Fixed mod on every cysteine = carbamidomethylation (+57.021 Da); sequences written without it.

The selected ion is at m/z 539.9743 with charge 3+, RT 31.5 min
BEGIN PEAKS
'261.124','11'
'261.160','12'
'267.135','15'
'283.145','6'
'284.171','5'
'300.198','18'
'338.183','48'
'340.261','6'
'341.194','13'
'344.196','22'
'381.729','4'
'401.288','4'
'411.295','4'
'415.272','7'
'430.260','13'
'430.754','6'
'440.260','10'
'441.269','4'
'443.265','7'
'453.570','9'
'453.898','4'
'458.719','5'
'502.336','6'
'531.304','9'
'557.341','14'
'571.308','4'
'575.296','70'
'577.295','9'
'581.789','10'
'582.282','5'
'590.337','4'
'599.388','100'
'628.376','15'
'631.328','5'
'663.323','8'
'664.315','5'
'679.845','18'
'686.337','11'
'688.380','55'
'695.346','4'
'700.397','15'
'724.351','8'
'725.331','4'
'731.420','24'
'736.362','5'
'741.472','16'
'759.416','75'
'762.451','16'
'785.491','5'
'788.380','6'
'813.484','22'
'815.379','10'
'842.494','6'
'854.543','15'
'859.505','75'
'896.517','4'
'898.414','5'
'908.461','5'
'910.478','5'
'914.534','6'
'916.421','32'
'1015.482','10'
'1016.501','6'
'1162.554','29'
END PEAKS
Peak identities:
- y3, 401.29
- y4, 502.34
- y5, 599.39
- y5^2+, 300.20
- y6, 762.45
- y6^2+, 381.73
- y7, 859.51
- y7^2+, 430.26
- b5, 575.30
- b6, 688.38
- b7, 759.42
- a7, 731.42
- internal-PY, 261.12
First choice: RFGVDLAPYPTLLR
Estimated probability: 99%
Modifications: none | Molecular formula: C76H120N20O19 | Bonds covered: 7 of 13 | Source protein: Maleylacetoacetate isomerase (maiA, Q1CYQ1) | Position in protein: 181-194 | Organism: Myxococcus xanthus | Observed mass: 1616.901 Da | Order taken from the database: R1-D5, L12-R14

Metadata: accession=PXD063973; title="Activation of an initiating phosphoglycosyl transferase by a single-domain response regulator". The sample was sourced from Myxococcus xanthus DK 1622. Conditions of this sample: strain: DK1622 background; material: cells. Peptides were generated by digestion with trypsin. Mass spectrometer: Orbitrap Exploris 480. Fragmentation method: HCD.